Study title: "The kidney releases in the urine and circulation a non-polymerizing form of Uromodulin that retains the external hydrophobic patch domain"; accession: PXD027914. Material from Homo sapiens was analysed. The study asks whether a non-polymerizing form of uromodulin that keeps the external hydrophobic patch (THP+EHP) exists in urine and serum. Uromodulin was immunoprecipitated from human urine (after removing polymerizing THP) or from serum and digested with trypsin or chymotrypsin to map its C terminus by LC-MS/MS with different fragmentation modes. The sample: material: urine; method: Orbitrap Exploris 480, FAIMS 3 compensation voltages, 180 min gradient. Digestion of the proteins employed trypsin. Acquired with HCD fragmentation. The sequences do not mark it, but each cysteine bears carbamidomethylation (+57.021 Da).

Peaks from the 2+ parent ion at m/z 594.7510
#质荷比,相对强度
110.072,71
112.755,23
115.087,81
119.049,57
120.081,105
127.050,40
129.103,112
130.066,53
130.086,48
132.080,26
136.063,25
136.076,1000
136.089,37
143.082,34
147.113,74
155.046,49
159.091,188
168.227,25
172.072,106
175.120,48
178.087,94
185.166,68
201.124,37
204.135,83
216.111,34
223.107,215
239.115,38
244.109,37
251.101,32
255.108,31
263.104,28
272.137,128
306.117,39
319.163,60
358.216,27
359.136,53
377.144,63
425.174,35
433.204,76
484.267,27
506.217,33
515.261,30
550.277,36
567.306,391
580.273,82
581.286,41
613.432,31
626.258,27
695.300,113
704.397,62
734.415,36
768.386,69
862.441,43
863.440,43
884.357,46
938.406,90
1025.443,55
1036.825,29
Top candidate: YSGWDFNDGK (0.99)
Modified residues: none; Elemental formula: C54H69N13O18; Calculated monoisotopic mass: 1187.4884 Da; Precursor error: -0.8 ppm; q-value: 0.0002; Neutral mass: 1187.487 Da; Specificity: one end was not made by the enzyme; Order taken from the database: G3-W4
Peak identities:
120.08	immonium F
129.10	y1-18
130.09	y1-17
136.08	immonium Y
147.11	y1
159.09	immonium W
204.14	y2
223.11	a2
244.11	GW internal
251.10	b2
263.10	DF internal
319.16	y3
359.14	GWD internal
377.14	DFN internal
433.20	y4
580.27	y5
695.30	y6
938.41	y8
1025.44	y9